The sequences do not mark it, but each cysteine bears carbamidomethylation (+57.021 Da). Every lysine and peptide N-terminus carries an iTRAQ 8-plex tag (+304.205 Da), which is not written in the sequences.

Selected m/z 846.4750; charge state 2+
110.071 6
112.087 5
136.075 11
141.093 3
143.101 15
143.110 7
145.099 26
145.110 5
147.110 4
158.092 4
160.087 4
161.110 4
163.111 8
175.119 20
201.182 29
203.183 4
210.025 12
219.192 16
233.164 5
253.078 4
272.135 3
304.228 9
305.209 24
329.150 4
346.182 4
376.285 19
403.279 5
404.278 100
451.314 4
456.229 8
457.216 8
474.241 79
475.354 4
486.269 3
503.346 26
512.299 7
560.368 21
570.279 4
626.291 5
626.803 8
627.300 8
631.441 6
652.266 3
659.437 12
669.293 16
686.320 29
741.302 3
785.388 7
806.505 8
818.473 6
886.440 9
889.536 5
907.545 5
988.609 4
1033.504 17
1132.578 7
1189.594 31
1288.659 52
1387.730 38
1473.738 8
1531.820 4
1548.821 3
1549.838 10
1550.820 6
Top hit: VVGVFTVPDQGNR
Assignment confidence: confident
PTMs: only the fixed ones
Molecular formula: C68[13C]7H122N21[15N]O22
Monoisotopic mass: 1690.9309 Da
Precursor mass error: +2.7 ppm
Matched intensity: 61%
Backbone bonds with an ion: 10 of 12
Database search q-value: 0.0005
Source protein: 10-formyltetrahydrofolate dehydrogenase (C7M84_014802, A0A3R7PD39)
Location: 46-58
Order not shown by the fragments: P8-D9, G11-N12
Marked peaks: immonium R-NH3 112.087, y1-NH3 158.092, y1 175.119, y2-NH3 272.135, y3 346.182, a1 376.285, b1 404.278, y4-H2O 456.229, y4-NH3 457.216, y4 474.241, a2 475.354, b2 503.346, b3 560.368, a4 631.441, b4 659.437, y6-NH3 669.293, y6 686.320, y7 785.388, b5 806.505, y8 886.440, b6-H2O 889.536, b6 907.545, b7-H2O 988.609, y9 1033.504, y10 1132.578, y11 1189.594, y12 1288.659

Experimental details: The analysed material came from Penaeus vannamei. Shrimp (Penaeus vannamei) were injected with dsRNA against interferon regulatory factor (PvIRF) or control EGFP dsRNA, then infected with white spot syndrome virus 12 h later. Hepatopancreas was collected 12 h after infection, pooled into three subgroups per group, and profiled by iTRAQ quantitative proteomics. Sample details: material: hepatopancreas; treatment: white spot syndrome virus infection; time: 12 h post infection. Proteins were cut into peptides with trypsin. The instrument used was Q Exactive HF.